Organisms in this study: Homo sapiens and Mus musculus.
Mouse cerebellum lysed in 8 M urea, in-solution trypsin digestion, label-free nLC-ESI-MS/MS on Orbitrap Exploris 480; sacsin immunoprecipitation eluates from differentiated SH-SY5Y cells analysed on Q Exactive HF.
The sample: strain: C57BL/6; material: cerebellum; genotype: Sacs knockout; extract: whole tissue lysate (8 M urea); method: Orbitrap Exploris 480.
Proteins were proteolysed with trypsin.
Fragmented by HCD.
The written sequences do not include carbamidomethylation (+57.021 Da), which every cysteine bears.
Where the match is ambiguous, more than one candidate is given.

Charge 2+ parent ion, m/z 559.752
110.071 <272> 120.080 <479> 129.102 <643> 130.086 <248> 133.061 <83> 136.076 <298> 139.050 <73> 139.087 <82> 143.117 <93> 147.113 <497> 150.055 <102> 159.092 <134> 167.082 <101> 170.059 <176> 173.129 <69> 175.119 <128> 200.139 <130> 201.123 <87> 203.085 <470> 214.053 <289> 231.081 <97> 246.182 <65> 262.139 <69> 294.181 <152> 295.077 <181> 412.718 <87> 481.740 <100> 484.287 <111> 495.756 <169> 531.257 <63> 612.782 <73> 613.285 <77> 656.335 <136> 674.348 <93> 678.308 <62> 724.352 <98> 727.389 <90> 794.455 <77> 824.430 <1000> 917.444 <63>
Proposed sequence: M[Oxidation]M[Oxidation]PASQFFK
Estimated confidence: 0.99
Molecular formula: C50H75N11O14S2; Calculated monoisotopic mass: 1117.4936 Da; Backbone bonds with an ion: 4 of 8; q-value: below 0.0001; Organism: Mus musculus
What each peak is: 120.08 [immonium F] | 129.10 [y1-H2O] | 130.09 [y1-NH3] | 147.11 [y1] | 231.08 [b2-CH4SO] | 294.18 [y2] | 295.08 [b2] | 412.72 [y7++] | 531.26 [int. PASQF] | 656.34 [y5] | 824.43 [y7]